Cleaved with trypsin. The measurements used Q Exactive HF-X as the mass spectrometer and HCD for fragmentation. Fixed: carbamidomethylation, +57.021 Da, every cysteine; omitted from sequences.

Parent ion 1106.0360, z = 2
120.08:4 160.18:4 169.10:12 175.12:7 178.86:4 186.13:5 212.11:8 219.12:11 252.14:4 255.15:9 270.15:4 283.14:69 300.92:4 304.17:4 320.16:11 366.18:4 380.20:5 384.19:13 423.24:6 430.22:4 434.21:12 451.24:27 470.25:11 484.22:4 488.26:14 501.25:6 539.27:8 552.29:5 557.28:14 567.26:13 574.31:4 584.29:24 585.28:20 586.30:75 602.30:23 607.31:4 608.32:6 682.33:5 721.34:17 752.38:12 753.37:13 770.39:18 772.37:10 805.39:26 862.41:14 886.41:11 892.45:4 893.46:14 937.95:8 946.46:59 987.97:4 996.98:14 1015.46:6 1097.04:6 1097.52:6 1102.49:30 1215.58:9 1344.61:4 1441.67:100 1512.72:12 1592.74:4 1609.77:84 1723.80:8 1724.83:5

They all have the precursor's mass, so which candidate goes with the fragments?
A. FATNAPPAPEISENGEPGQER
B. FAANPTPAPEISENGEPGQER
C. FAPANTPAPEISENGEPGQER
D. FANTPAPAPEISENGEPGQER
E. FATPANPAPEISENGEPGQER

Answer: E
In terms of matched b and y ions, the counts are 21 for A, 19 for B, 19 for C, 19 for D and 23 for E.

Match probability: 0.99
Ions assigned: 175.12 y1, 304.17 y2, 586.30 y5, 772.37 y7, 886.41 y8, 1015.46 y9, 1102.49 y10, 1215.58 y11, 1344.61 y12, 1441.67 y13, 721.34 y13²⁺, 1512.72 y14, 1609.77 y15, 805.39 y15²⁺, 1723.80 y16, 862.41 y16²⁺, 946.46 y18²⁺, 996.98 y19²⁺, 219.12 b2, 320.16 b3, 488.26 b5, 602.30 b6, 770.39 b8, 1592.74 y15-NH3, 937.95 y18-NH3²⁺, 987.97 y19-H2O²⁺, 470.25 b5-H2O, 584.29 b6-H2O, 585.28 b6-NH3, 682.33 b7-NH3, 752.38 b8-H2O, 753.37 b8-NH3, 574.31 a6, 1097.04 precursor-H2O²⁺, 1097.52 precursor-NH3²⁺, 169.10 int PA, 212.11 int NP, 252.14 int ATP-H2O, 270.15 int ATP, 283.14 int PAN, 380.20 int PANP, 384.19 int TPAN, 451.24 int PANPA, 120.08 F immonium